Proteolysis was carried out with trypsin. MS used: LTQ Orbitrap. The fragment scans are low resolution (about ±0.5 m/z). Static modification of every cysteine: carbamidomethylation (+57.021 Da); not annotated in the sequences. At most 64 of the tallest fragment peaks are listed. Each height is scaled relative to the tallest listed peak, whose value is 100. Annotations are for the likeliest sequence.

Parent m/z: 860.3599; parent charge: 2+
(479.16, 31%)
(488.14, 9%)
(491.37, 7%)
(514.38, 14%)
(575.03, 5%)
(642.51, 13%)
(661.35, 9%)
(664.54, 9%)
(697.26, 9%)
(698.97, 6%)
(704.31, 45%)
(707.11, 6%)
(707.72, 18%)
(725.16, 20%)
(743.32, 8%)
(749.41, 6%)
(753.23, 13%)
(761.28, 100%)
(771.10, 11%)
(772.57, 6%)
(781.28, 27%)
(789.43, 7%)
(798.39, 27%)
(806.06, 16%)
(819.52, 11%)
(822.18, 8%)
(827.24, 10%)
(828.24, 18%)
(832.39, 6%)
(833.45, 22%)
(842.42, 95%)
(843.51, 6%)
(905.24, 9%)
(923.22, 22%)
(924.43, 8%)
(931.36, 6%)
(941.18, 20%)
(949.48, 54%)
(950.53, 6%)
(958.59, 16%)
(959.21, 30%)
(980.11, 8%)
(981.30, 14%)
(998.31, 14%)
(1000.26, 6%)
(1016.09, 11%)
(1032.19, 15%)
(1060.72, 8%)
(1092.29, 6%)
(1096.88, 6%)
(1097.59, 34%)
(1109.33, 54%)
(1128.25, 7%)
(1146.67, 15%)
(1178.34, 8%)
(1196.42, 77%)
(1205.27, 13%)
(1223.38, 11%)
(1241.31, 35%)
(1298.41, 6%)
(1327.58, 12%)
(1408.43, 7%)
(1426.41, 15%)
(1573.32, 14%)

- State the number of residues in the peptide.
  Residues: 16.

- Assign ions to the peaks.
  y4 479.16, y12++ 664.54, y6 704.31, y13++ 707.72, y7-H2O or a7 743.32, b7-H2O 753.23, y7 761.28, b7 771.10, y14++ 781.28, b9-H2O 941.18, y9 949.48, y9 13C 950.53, b9 959.21, b10-H2O 998.31, b10 1016.09, y10-NH3 1092.29, y10 1109.33, y11-H2O 1178.34, y11 1196.42, b12-H2O 1223.38, b12 1241.31, b13 1298.41, y12 1327.58, b14-H2O 1408.43, b14 1426.41, b15 1573.32

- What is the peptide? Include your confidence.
  1. ASFSMSCSTGPQGQM[Oxidation]K: 0.99